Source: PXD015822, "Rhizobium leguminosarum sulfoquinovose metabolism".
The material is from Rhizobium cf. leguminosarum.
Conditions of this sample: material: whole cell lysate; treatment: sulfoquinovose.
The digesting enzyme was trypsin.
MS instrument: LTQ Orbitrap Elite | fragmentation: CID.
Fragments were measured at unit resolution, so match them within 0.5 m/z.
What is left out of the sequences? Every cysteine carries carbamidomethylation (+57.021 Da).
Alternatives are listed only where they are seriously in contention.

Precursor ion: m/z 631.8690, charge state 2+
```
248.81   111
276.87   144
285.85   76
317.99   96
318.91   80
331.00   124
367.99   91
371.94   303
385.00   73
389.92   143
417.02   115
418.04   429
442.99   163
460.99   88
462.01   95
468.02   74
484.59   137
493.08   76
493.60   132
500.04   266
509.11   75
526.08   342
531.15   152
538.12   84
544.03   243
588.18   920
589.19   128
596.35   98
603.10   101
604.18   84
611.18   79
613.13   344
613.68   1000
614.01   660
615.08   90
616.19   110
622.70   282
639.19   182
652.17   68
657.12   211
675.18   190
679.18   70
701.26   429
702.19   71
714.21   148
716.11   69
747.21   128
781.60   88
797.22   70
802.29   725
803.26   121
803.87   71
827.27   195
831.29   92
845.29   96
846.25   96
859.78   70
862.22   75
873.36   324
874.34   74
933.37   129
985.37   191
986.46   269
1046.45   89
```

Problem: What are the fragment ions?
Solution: 331.00 [y3+ +LAK] | 418.04 [y4+ +S] | 531.15 [y5+ +I] | 588.18 [y6+ +G] | 701.26 [y7+ +L] | 802.29 [y8+ +T] | 873.36 [y9+ +A] | 986.46 [y10+ +L] | 493.60 [y10++] | 276.87 [b2+ +EF] | 389.92 [b3+ +L] | 460.99 [b4+ +A] | 675.18 [b6+ +TL] | 845.29 [b8+ +GI] | 371.94 [b3-H2O+] | 442.99 [b4-H2O+] | 544.03 [b5-H2O+] | 657.12 [b6-H2O+] | 714.21 [b7-H2O+] | 827.27 [b8-H2O+] | 622.70 [precursor-H2O++] | 589.19 [y6+ 13C] | 702.19 [y7+ 13C] | 803.26 [y8+ 13C] | 874.34 [y9+ 13C]

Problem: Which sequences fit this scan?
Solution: EFLATLGISLAK
How sure: firm
Alternative assignments: none in contention

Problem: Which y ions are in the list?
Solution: y3, y4, y5, y6, y7, y8, y9 and y10.

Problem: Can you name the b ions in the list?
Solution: b2, b3, b4, b6 and b8.